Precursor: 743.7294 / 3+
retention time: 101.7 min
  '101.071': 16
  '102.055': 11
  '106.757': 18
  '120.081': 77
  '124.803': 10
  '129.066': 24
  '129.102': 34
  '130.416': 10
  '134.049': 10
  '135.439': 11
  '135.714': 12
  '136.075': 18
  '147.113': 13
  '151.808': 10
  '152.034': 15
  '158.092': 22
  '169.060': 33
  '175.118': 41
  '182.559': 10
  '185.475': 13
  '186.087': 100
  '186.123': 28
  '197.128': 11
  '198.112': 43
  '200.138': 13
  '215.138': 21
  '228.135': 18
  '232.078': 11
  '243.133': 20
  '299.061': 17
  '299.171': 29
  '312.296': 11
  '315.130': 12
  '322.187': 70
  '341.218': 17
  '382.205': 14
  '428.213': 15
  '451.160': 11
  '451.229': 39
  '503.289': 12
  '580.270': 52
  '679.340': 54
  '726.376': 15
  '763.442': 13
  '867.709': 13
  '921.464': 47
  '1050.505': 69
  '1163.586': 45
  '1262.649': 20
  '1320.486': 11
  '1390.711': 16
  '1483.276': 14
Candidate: GQLEANLLQVLEK[Glutaryl]VEEFR, fairly high, 90%
Modified residues: glutarylation on K13 | Error: -1.1 ppm | Intensity explained: 68% | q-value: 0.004 | From protein: Keratin, type II cytoskeletal 80 (Krt80, Q0VBK2) | Organism: Mus musculus | Measured neutral mass: 2228.166 Da | Residues whose order the peaks leave open: G1-Q2, A5-L7
Annotated peaks: y1 (175.118); y2 (322.187); y3 (451.229); y4 (580.270); y5 (679.340); y6 (921.464); y7 (1050.505); y8 (1163.586); y9 (1262.649); y10 (1390.711); b2 (186.087); b3 (299.171); b4 (428.213); b7 (726.376); b2-NH3 (169.060); a2 (158.092); int. NL-CO (200.138); int. LE-CO (215.138); int. NL (228.135); int. LE (243.133); int. EAN (315.130); int. NLL (341.218); imm. Q (101.071); imm. E (102.055); imm. F (120.081)

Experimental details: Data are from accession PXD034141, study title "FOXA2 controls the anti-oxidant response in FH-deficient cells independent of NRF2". Organism: Mus musculus. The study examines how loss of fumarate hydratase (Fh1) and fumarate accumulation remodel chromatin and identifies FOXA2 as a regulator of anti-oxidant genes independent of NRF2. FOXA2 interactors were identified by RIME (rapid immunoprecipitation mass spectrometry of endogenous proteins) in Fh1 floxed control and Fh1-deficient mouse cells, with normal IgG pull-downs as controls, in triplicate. Sample details: strain: Fh1fl/fl cell line; material: cells; genotype: wild type (Fh1 floxed); time: 48 hours culture; extract: RIME immunoprecipitation, on-bead tryptic digest. The proteins had been digested by trypsin. Peptides were fragmented with HCD and the spectra were recorded on Q Exactive HF.